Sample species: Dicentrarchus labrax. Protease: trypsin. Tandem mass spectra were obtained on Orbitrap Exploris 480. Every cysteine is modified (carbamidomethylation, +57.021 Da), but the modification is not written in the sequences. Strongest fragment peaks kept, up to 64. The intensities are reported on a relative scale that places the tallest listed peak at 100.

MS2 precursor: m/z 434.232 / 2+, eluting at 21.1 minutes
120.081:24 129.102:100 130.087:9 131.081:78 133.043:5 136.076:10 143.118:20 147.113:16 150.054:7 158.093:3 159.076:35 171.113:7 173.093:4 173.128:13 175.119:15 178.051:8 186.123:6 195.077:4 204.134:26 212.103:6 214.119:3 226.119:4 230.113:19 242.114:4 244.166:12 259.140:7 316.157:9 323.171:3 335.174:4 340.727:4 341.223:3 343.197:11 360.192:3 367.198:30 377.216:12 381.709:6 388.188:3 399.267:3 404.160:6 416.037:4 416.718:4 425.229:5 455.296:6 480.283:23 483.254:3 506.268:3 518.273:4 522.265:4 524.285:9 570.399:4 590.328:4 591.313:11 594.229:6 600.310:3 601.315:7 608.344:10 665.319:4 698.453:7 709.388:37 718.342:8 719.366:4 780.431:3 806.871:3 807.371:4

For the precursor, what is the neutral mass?
Neutral mass: 866.449 Da; formula: (m/z − 1.00728) × 2.

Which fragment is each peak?
147.113 y1; 204.134 y2; 367.198 y3; 480.283 y4; 608.344 y5; 709.388 y6; 780.431 y7; 159.076 b2; 129.102 y1-H2O; 130.087 y1-NH3; 186.123 y2-H2O; 591.313 y5-NH3; 381.709 y7-H2O^2; 242.114 b3-H2O; 483.254 b5-H2O; 131.081 a2; 425.229 precursor-H2O^2; 173.093 int AT; 212.103 int TQ-H2O; 230.113 int TQ; 343.197 int TQL; 136.076 immonium Y

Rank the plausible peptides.
#1 SATQLYGK: 99%

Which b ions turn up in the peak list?
b2.

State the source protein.
Apolipoprotein Ba (apoba, A0A8C4DSJ0), residues 4005 to 4012.

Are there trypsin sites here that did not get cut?
Zero missed sites.